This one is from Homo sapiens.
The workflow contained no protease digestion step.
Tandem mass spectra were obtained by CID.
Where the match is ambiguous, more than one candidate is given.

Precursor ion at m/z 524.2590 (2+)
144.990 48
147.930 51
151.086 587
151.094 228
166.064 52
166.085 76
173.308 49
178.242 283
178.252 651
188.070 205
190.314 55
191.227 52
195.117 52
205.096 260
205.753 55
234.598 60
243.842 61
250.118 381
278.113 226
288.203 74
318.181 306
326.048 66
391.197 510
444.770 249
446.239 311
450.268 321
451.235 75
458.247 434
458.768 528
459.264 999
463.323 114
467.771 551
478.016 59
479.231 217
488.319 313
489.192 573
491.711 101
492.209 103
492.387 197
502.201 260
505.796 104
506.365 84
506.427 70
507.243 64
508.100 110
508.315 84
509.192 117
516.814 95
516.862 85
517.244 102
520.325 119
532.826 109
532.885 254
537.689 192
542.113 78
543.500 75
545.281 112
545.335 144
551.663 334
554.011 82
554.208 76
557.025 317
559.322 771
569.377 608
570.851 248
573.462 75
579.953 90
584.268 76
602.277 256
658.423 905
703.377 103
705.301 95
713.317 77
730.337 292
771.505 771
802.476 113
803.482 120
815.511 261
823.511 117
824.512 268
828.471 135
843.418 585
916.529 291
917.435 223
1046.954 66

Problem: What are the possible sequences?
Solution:
  SEQGSLQLW: 0.99

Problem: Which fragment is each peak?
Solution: y4 559.322; b8 843.418; b5 489.192; y3 446.239; y2 318.181; b7 730.337; y1 205.096; b6 602.277; y6 703.377; b6-H2O 584.268
Apparently also in the isolation window: NYIGISLRI (2+, m/z 524.81): b2 278.113; y2 288.203; b3 391.197; y4 488.319; y6 658.423; y7 771.505